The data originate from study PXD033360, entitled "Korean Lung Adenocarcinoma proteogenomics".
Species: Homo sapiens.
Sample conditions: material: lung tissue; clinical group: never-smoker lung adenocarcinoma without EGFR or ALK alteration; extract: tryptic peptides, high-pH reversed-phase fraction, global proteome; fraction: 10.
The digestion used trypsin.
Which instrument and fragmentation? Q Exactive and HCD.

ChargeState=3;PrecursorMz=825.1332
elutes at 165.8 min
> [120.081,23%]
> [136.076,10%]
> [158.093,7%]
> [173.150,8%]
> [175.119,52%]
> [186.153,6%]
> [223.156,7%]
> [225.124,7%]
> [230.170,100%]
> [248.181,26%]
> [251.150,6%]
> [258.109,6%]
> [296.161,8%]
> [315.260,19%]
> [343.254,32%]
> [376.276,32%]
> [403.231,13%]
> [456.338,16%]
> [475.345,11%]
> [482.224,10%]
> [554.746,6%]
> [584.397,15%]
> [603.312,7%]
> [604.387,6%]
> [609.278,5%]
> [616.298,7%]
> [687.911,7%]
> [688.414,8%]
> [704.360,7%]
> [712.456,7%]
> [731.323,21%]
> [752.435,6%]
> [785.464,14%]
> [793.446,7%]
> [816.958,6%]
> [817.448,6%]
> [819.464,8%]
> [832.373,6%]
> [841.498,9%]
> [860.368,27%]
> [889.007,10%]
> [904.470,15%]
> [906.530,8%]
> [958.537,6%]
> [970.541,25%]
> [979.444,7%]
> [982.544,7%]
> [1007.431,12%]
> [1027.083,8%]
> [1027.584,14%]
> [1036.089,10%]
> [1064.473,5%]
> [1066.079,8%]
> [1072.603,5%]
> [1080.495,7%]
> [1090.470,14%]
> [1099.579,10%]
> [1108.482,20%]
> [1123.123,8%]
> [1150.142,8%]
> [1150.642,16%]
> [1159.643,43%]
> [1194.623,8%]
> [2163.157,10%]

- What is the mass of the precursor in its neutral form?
  2472.378 Da, obtained as 3 × (m/z − 1.00728).

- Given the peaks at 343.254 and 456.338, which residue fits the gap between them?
  Delta = 113.084; match: leucine or isoleucine (L/I) (residue mass 113.084).

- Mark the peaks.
  * 175.119 = y1
* 403.231 = y3
* 603.312 = y5
* 704.360 = y6
* 817.448 = y7
* 904.470 = y8
* 687.911 = y10^2
* 752.435 = y11^2
* 816.958 = y12^2
* 1066.079 = y16^2
* 343.254 = b1
* 456.338 = b2
* 584.397 = b3
* 712.456 = b4
* 841.498 = b5
* 970.541 = b6
* 1099.579 = b7
* 785.464 = b9^2
* 1036.089 = b14^2
* 1150.142 = b16^2
* 158.093 = y1-NH3
* 1027.083 = b14-H2O^2
* 1027.584 = b14-NH3^2
* 315.260 = a1
* 819.464 = p-NH3^3
* 230.170 = tag ion
* 688.414 = y10^2 M+1
* 1150.642 = b16^2 M+1

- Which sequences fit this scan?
  [+229.1629]-LLQQEEEIK[+229.1629]SLTAEIDR
Confidence: 99%

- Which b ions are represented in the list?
  b1, b2, b3, b4, b5, b6, b7, b9, b14 and b16.

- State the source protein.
  Arginine--tRNA ligase, cytoplasmic (RARS1, P54136), residues 12 to 28.

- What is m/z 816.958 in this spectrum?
  The peak at m/z 816.958 belongs to y12^2, i.e. the last 12 residues (EEIKSLTAEIDR), charge 2+.

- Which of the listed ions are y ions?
  y1, y3, y5, y6, y7, y8, y10, y11, y12 and y16.